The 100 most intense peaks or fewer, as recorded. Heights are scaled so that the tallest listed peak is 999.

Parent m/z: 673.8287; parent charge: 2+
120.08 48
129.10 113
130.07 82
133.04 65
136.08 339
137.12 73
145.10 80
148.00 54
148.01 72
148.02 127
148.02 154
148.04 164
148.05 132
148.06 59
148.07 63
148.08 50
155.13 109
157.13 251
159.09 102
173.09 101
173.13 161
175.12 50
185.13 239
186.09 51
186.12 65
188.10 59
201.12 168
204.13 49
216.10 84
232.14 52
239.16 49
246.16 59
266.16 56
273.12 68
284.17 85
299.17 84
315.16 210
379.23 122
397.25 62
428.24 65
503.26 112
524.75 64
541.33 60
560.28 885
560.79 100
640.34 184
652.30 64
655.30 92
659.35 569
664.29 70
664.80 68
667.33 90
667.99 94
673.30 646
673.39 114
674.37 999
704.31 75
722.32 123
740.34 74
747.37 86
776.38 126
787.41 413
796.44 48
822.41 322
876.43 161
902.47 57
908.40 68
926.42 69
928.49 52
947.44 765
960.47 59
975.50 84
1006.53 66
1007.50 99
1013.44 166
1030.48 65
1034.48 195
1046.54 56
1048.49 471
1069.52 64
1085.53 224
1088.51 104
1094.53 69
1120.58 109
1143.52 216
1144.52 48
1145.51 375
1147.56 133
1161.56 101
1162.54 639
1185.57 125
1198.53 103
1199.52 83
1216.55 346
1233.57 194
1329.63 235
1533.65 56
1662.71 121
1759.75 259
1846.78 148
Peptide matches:
1. LANTC[Carbamidomethyl]FNEIEK[Label:13C(6)15N(2)] (0.99)
Modifications: carbamidomethylation on C5 and a heavy SILAC label on K11 | Formula: C51[13C]6H91N13[15N]2O20S | Precursor mass error: +0.1 ppm | Matched intensity: 29% | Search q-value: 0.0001 | Species: Homo sapiens | Measured neutral mass: 1345.643 Da
Fragment annotation:
imm(F)	120.08
imm(C(cam))	133.04
y1-H2O+	137.12
y1+	155.13
a2+	157.13
b2+	185.13
y2-H2O+	266.16
y2+	284.17
b3+	299.17
y3+	397.25
y8++	524.75
y5+	640.34
y6+	787.41
y7+	947.44
y8-H2O+	1030.48
y8+	1048.49
y9-NH3+	1145.51
y9+	1162.54
y10-NH3+	1216.55
y10+	1233.57

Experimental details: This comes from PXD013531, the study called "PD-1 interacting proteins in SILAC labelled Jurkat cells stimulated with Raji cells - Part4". This sample is of Homo sapiens origin. The proteins were cleaved with trypsin. The instrument in this experiment was Orbitrap Fusion Lumos. The peak lists were processed by MaxQuant, which moves fragments of known charge to their 1+ m/z.